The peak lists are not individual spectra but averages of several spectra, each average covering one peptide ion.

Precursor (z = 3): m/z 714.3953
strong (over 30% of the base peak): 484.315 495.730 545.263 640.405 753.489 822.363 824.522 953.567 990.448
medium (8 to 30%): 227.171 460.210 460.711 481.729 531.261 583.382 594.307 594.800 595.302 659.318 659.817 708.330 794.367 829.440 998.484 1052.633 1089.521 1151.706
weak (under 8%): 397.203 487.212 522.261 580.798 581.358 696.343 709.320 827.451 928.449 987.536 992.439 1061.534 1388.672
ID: AIEHAADNPAVVEAIGVPIVR
Est. probability: 0.99
Other candidates: -
Modified residues: none; Theoretical neutral mass: 2140.1641 Da; Share of listed intensity explained: 85%; Cleavages seen: 12 of 20; Order not fixed by the main ion series: A1-A5, A6-D7, P18-R21
Interpreted peaks: b9++ at 460.210; b9++ isotope at 460.711; y4 at 484.315; b10-NH3++ at 487.212; b10++ at 495.730; b5 at 522.261; b11++ at 545.263; y5 at 583.382; b12++ at 594.800; b12++ isotope at 595.302; y6 at 640.405; b13++ at 659.318; b13++ isotope at 659.817; b7 at 708.330; y7 at 753.489; a8 at 794.367; b8 at 822.363; y8 at 824.522; y9 at 953.567; b10 at 990.448; y10 at 1052.633; a11 at 1061.534; b11 at 1089.521; y11 at 1151.706; b14 at 1388.672

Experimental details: The sample is from Zea mays. The experiment used CID for fragmentation.